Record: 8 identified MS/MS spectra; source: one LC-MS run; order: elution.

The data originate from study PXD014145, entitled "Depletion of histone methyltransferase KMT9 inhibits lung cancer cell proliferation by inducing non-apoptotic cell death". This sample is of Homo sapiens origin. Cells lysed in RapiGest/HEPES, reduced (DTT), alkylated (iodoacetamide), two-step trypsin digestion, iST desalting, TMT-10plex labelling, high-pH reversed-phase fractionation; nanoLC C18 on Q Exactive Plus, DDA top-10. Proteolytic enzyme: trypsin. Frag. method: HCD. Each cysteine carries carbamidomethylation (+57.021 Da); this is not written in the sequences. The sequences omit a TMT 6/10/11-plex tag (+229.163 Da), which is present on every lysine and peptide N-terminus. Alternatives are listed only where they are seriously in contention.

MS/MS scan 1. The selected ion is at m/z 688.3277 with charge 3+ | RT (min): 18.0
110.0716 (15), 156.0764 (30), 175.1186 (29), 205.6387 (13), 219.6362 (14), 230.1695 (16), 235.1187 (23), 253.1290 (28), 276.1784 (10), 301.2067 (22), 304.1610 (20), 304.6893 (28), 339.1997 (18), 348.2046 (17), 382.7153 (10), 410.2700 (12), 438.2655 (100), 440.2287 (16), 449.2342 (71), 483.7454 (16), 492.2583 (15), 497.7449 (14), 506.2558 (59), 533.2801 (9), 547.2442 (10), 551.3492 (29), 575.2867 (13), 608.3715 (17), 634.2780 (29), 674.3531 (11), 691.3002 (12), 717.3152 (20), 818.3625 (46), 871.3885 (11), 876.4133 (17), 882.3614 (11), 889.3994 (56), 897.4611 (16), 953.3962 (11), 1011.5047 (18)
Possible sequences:
#1 AHLGSSDNVATM[+15.9949]SNEER 0.99
PTMs: oxidation on M12 | Precursor error: +1.2 ppm | Cleavages seen: 13 of 16 | Measured neutral mass: 2061.961 Da | Order not shown by the fragments: S6-D7, T11-M12, N14-E15
What each peak is:
| m/z | ion |
|---|---|
| 438.2655 | b2 |
| 449.2342 | b7 2+ |
| 506.2558 | b8 2+ |
| 889.3994 | y8-CH4SO |
| 818.3625 | y7-CH4SO |
| 175.1186 | y1 |
| 634.2780 | y5 |
| 551.3492 | b3 |
| 304.6893 | b4 2+ |
| 301.2067 | b1 |
| 304.1610 | y2 |
| 717.3152 | y6-CH4SO |
| 1011.5047 | b8 |
| 339.1997 | b5-H2O 2+ |
| 608.3715 | b4 |
| 348.2046 | b5 2+ |
| 230.1695 | whole tag |
| 897.4611 | b7 |
| 440.2287 | b7-H2O 2+ |
| 110.0716 | imm(H) |
| 497.7449 | b8-NH3 2+ |
| 219.6362 | b2 2+ |
| 410.2700 | a2 |
| 882.3614 | y7 |
| 953.3962 | y8 |
| 276.1784 | b3 2+ |
| 382.7153 | b6-H2O 2+ |
| 547.2442 | y4 |

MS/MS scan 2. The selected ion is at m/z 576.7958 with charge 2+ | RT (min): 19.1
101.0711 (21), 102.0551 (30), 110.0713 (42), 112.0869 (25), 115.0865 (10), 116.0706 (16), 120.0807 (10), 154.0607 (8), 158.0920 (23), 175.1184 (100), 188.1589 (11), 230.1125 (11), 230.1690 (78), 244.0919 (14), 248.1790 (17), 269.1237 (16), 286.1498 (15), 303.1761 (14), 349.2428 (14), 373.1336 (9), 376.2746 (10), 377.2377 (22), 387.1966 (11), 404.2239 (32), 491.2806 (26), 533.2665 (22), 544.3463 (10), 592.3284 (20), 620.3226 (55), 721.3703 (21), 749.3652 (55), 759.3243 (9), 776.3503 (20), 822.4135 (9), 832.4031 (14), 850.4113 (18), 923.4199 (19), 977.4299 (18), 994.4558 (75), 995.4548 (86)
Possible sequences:
#1 FNEETQR 0.99
PTMs: only the fixed ones | Precursor error: -0.3 ppm | Cleavages seen: 6 of 6 | Measured neutral mass: 1151.577 Da | Order not shown by the fragments: none
What each peak is:
| m/z | ion |
|---|---|
| 175.1184 | y1 |
| 230.1690 | whole tag |
| 749.3652 | b4 |
| 620.3226 | b3 |
| 404.2239 | y3 |
| 102.0551 | imm(E) |
| 491.2806 | b2 |
| 112.0869 | imm(R-NH3) |
| 158.0920 | y1-NH3 |
| 377.2377 | b1 |
| 533.2665 | y4 |
| 101.0711 | imm(Q) |
| 721.3703 | a4 |
| 776.3503 | y6 |
| 592.3284 | a3 |
| 850.4113 | b5 |
| 286.1498 | y2-NH3 |
| 244.0919 | NE internal |
| 303.1761 | y2 |
| 832.4031 | b5-H2O |
| 349.2428 | a1 |
| 230.1125 | TQ internal |
| 387.1966 | y3-NH3 |
| 120.0807 | imm(F) |
| 822.4135 | a5 |
| 373.1336 | NEE internal |
| 759.3243 | y6-NH3 |

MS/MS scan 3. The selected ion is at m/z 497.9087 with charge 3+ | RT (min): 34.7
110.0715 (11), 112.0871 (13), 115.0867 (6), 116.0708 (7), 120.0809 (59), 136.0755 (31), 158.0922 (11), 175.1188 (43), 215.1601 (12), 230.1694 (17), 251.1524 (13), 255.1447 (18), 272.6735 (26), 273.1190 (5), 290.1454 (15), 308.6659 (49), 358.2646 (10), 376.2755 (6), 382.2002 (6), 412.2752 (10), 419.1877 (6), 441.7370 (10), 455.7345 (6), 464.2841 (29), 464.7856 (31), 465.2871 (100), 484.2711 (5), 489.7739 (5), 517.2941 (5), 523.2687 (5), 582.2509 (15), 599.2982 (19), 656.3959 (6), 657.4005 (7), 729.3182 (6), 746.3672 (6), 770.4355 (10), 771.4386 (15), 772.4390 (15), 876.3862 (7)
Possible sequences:
#1 RDDFFYEDR 0.99
PTMs: only the fixed ones | Precursor error: +3.3 ppm | Cleavages seen: 7 of 8 | Measured neutral mass: 1490.704 Da | Order not shown by the fragments: R1-D2
What each peak is:
| m/z | ion |
|---|---|
| 120.0809 | imm(F) |
| 308.6659 | b3 2+ |
| 175.1188 | y1 |
| 136.0755 | imm(Y) |
| 599.2982 | b3-NH3 |
| 230.1694 | whole tag |
| 290.1454 | y2 |
| 582.2509 | y4 |
| 251.1524 | b2 2+ |
| 112.0871 | imm(R-NH3) |
| 158.0922 | y1-NH3 |
| 876.3862 | y6 |
| 419.1877 | y3 |
| 382.2002 | b4 2+ |
| 729.3182 | y5 |
| 746.3672 | b4-NH3 |
| 455.7345 | b5 2+ |
| 273.1190 | y2-NH3 |
| 484.2711 | b2-NH3 |

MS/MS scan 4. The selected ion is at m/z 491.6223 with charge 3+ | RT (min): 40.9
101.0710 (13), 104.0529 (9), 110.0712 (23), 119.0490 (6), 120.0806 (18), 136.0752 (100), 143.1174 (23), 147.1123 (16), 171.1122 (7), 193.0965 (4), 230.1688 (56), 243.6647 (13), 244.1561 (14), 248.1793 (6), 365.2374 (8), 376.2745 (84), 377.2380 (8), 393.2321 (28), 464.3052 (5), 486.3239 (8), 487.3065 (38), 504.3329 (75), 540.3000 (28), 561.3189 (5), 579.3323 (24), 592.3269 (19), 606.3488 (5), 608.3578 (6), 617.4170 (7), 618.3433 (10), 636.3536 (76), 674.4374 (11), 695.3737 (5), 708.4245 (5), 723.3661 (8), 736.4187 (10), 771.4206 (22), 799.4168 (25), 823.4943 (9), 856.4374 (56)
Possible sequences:
#1 YVSGYGLQK 0.99
PTMs: only the fixed ones | Precursor error: +0.7 ppm | Cleavages seen: 7 of 8 | Measured neutral mass: 1471.845 Da | Order not shown by the fragments: V2-S3
What each peak is:
| m/z | ion |
|---|---|
| 136.0752 | imm(Y) |
| 376.2745 | y1 |
| 636.3536 | b4 |
| 504.3329 | y2 |
| 856.4374 | b6 |
| 230.1688 | whole tag |
| 487.3065 | y2-NH3 |
| 393.2321 | b1 |
| 799.4168 | b5 |
| 579.3323 | b3 |
| 143.1174 | GL-CO internal |
| 771.4206 | a5 |
| 244.1561 | y2-NH3 2+ |
| 101.0710 | imm(Q) |
| 674.4374 | y4 |
| 618.3433 | b4-H2O |
| 365.2374 | a1 |
| 486.3239 | y2-H2O |
| 617.4170 | y3 |
| 171.1122 | GL internal |
| 608.3578 | a4 |
| 561.3189 | b3-H2O |
| 464.3052 | a2 |

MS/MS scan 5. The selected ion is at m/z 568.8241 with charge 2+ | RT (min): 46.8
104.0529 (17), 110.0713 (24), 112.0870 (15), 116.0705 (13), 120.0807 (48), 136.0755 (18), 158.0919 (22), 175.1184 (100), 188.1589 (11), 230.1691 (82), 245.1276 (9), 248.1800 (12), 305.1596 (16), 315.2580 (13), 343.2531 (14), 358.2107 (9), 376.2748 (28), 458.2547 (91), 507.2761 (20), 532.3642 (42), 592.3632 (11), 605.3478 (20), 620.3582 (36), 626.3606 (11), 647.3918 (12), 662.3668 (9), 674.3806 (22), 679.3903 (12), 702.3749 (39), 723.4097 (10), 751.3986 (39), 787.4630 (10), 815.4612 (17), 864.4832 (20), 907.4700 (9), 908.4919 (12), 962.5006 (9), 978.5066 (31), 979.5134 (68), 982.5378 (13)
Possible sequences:
#1 GGNPFLFR 0.98
PTMs: only the fixed ones | Precursor error: -0.4 ppm | Cleavages seen: 4 of 7 | Measured neutral mass: 1135.634 Da | Order not shown by the fragments: G1-N3, P4-F5
What each peak is:
| m/z | ion |
|---|---|
| 175.1184 | y1 |
| 458.2547 | b3 |
| 230.1691 | whole tag |
| 120.0807 | imm(F) |
| 702.3749 | b5 |
| 674.3806 | a5 |
| 158.0919 | y1-NH3 |
| 815.4612 | b6 |
| 305.1596 | y2-NH3 |
| 112.0870 | imm(R-NH3) |
| 679.3903 | y5 |
| 787.4630 | a6 |
| 358.2107 | PFL internal |
| 662.3668 | y5-NH3 |

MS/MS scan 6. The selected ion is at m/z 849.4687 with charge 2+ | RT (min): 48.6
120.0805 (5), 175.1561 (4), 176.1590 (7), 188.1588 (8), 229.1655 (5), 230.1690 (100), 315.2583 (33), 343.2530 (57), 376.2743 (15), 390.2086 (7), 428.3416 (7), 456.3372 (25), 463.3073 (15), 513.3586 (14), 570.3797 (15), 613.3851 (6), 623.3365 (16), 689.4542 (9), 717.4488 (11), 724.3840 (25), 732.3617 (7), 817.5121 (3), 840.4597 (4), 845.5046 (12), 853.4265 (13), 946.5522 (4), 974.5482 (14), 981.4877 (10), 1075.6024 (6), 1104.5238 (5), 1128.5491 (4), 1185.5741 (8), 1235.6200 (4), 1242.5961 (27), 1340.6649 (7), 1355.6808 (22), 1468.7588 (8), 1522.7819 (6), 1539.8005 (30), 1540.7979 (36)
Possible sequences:
#1 LLGGFQETCSK 0.99
PTMs: only the fixed ones | Precursor error: +0.3 ppm | Cleavages seen: 10 of 10 | Measured neutral mass: 1696.923 Da | Order not shown by the fragments: none
What each peak is:
| m/z | ion |
|---|---|
| 230.1690 | whole tag |
| 343.2530 | b1 |
| 315.2583 | a1 |
| 1242.5961 | y9 |
| 456.3372 | b2 |
| 724.3840 | y4 |
| 1355.6808 | y10 |
| 623.3365 | y3 |
| 463.3073 | y2 |
| 570.3797 | b4 |
| 376.2743 | y1 |
| 513.3586 | b3 |
| 974.5482 | b7 |
| 853.4265 | y5 |
| 845.5046 | b6 |
| 717.4488 | b5 |
| 981.4877 | y6 |
| 689.4542 | a5 |
| 1185.5741 | y8 |
| 428.3416 | a2 |
| 1075.6024 | b8 |
| 120.0805 | imm(F) |
| 840.4597 | precursor-H2O 2+ |
| 1235.6200 | b9 |
| 946.5522 | a7 |
| 1128.5491 | y7 |
| 817.5121 | a6 |

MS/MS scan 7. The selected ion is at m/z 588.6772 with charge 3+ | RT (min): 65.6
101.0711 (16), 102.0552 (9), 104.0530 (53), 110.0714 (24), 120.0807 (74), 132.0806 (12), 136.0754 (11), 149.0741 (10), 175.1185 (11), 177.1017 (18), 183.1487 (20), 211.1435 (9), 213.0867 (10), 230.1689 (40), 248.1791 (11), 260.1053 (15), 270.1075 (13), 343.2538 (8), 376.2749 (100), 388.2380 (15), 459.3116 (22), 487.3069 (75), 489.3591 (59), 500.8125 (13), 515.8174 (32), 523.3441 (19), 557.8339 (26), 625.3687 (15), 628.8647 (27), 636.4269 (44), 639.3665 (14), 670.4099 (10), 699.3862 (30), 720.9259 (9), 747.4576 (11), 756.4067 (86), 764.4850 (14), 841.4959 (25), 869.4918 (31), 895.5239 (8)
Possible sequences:
#1 TGVPDGIMQFIK 0.99
PTMs: only the fixed ones | Precursor error: +2.3 ppm | Cleavages seen: 9 of 11 | Measured neutral mass: 1763.010 Da | Order not shown by the fragments: T1-G2, P4-D5
What each peak is:
| m/z | ion |
|---|---|
| 376.2749 | y1 |
| 756.4067 | b6 |
| 487.3069 | b3 |
| 120.0807 | imm(F) |
| 489.3591 | y2 |
| 104.0530 | imm(M) |
| 636.4269 | y3 |
| 230.1689 | whole tag |
| 869.4918 | b7 |
| 699.3862 | b5 |
| 841.4959 | a7 |
| 459.3116 | a3 |
| 101.0711 | imm(Q) |
| 388.2380 | b2 |
| 260.1053 | MQ internal |
| 764.4850 | y4 |
| 270.1075 | PDG internal |
| 747.4576 | y4-NH3 |
| 213.0867 | PD internal |
| 895.5239 | y5 |

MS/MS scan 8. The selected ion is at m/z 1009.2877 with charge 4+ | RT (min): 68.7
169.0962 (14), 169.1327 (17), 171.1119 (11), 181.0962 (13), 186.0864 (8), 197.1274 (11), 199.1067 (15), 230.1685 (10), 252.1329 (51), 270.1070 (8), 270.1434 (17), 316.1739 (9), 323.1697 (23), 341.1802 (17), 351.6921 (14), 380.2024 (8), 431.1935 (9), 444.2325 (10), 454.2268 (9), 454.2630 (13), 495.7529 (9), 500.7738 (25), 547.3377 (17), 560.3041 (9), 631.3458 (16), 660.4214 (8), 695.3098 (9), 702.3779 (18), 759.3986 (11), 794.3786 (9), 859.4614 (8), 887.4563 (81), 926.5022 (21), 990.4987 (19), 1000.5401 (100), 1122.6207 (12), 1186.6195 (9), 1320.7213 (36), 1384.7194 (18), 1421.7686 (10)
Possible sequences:
#1 AMQAAGQIPATALLPTMTPDGLAVTPTPVPVVGSQM[+15.9949]TR 0.90
PTMs: oxidation on M36 | Precursor error: -0.9 ppm | Cleavages seen: 11 of 37 | Measured neutral mass: 4033.122 Da | Order not shown by the fragments: A1-Q3, P9-T25, P26-T27, P28-V29, P30-V31, G33-R38
What each peak is:
| m/z | ion |
|---|---|
| 1000.5401 | b8 |
| 887.4563 | b7 |
| 252.1329 | PAT-H2O internal |
| 1320.7213 | y13-CH4SO |
| 926.5022 | y9-CH4SO |
| 990.4987 | y9 |
| 702.3779 | b5 |
| 1384.7194 | y13 |
| 270.1434 | PAT internal |
| 169.1327 | PV-CO internal |
| 341.1802 | PATA internal |
| 631.3458 | b4 |
| 199.1067 | PT internal |
| 169.0962 | PA internal |
| 454.2630 | PATAL internal |
| 181.0962 | PT-H2O internal |
| 1122.6207 | y11-CH4SO |
| 759.3986 | b6 |
| 171.1119 | GL internal |
| 197.1274 | PV internal |
| 230.1685 | whole tag |
| 1421.7686 | y14-CH4SO |
| 560.3041 | b3 |
| 794.3786 | y7 |
| 431.1935 | PTMT internal |
| 695.3098 | y6 |
| 454.2268 | PDGLA internal |
| 495.7529 | y9 2+ |
| 1186.6195 | y11 |
| 270.1070 | PDG internal |
| 186.0864 | GQ internal |
| 859.4614 | a7 |